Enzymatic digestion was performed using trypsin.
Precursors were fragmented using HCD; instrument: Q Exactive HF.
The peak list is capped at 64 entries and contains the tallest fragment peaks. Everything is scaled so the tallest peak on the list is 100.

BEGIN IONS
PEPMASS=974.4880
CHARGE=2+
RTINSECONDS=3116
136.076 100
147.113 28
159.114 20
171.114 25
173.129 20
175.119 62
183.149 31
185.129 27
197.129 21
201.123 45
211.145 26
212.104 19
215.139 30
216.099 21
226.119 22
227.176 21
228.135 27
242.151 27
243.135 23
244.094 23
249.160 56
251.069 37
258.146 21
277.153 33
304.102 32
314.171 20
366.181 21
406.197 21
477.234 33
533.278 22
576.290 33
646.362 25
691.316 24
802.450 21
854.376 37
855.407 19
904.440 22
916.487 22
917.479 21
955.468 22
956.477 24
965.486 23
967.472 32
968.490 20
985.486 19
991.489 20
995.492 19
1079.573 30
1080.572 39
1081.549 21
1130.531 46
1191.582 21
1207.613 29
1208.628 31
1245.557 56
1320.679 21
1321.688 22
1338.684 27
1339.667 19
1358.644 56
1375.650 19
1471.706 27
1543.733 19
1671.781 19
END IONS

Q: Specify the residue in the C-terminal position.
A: Arginine, symbol R.

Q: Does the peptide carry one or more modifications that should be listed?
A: No modifications to list.

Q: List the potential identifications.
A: YIEALLDYLYDYTHR
Confidence: 0.90
Competing matches: -

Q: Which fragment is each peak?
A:
m/z 136.076: immonium Y
m/z 175.119: y1
m/z 249.160: a2
m/z 277.153: b2
m/z 314.171: internal IEA
m/z 406.197: b3
m/z 477.234: b4
m/z 576.290: y4
m/z 691.316: y5
m/z 854.376: y6
m/z 965.486: p-H2O++
m/z 967.472: y7
m/z 1130.531: y8
m/z 1245.557: y9
m/z 1358.644: y10
m/z 1471.706: y11
m/z 1671.781: y13

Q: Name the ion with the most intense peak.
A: Ion: immonium Y. m/z: 136.076. Corresponds to the immonium ion of tyrosine.

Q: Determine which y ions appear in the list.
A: y1, y4, y5, y6, y7, y8, y9, y10, y11 and y13.

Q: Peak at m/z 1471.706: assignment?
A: m/z 1471.706 is identified as y11, representing the last 11 residues (LLDYLYDYTHR), charge 1+.

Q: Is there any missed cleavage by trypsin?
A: Count: 0.